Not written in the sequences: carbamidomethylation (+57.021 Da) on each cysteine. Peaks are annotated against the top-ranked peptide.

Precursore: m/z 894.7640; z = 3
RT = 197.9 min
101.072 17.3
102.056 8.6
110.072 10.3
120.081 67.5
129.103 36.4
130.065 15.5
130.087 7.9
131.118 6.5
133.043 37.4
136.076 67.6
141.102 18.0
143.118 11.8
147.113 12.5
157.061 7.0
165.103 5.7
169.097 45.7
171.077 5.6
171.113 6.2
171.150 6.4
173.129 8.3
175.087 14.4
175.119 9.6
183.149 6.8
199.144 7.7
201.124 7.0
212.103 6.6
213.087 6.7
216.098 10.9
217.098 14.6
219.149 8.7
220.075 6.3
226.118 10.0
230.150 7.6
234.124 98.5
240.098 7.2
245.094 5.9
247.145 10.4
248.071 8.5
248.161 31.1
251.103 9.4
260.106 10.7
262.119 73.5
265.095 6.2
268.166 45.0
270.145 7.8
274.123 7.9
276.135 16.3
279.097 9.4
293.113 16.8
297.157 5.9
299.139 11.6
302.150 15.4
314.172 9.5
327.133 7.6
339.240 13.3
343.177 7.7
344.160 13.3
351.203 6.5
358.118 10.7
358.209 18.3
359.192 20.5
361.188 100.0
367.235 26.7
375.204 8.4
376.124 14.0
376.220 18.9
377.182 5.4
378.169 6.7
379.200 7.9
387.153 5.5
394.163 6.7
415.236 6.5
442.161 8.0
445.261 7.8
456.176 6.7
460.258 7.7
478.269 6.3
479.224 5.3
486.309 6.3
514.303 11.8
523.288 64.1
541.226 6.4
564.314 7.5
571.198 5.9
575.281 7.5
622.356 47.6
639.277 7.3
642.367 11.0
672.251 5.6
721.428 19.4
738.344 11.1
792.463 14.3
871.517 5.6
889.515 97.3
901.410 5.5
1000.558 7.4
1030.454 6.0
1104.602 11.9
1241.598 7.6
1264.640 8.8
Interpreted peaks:
361.188: b3
234.124: a2
889.515: y8
262.119: b2
136.076: immonium Y
120.081: immonium F
523.288: y4
622.356: y5
169.097: int(PA)
268.166: int(PAV)
133.043: immonium C(cam)
129.103: y1-H2O
248.161: y2
367.235: int(PAVV)
359.192: y3-NH3
721.428: y6
376.220: y3
358.209: y3-H2O
141.102: int(PA-CO)
101.072: immonium Q
293.113: int(YE)
276.135: int(FQ)
792.463: y7
344.160: b3-NH3
147.113: y1
1104.602: y10
143.118: int(AV-CO)
514.303: int(PAVVF)
299.139: int(YY-CO)
738.344: b6
642.367: int(PAVVFQ)
216.098: int(SQ)
247.145: int(FV)
226.118: int(QP)
314.172: int(VVD)
279.097: int(DY)
251.103: int(DY-CO)
1264.640: y11
219.149: int(FV-CO)
102.056: immonium E
248.071: int(CS)
375.204: int(VFQ)
173.129: int(SL-CO)
442.161: int(DYY)
274.123: int(LC)
130.087: y1-NH3
445.261: y8^2
343.177: b3-H2O
199.144: int(VV)
460.258: b4
230.150: y2-H2O
327.133: int(YY)
575.281: b5
201.124: int(SL)
456.176: int(YYE)
378.169: int(VDY)
394.163: int(YET)
171.150: int(VV-CO)
220.075: int(CS-CO)
171.113: int(AV)
1030.454: b8
245.094: b2-NH3
297.157: int(QPA)
901.410: b7
377.182: int(FQT)
Peptide call: NFVVDYYETSSLCSQPAVVFQTK
ID confidence: confident, 99%
Modifications: only the fixed ones | Share of listed intensity explained: 82% | Bonds covered: 17 of 22

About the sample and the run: Species sampled: Homo sapiens. Experimental condition: material: peripheral blood mononuclear cells; treatment: inflammatory stimulation; extract: cytoplasmic protein fraction; method: Q Exactive, shotgun LC-MS/MS. Protein cleavage by trypsin. The fragments were produced by HCD.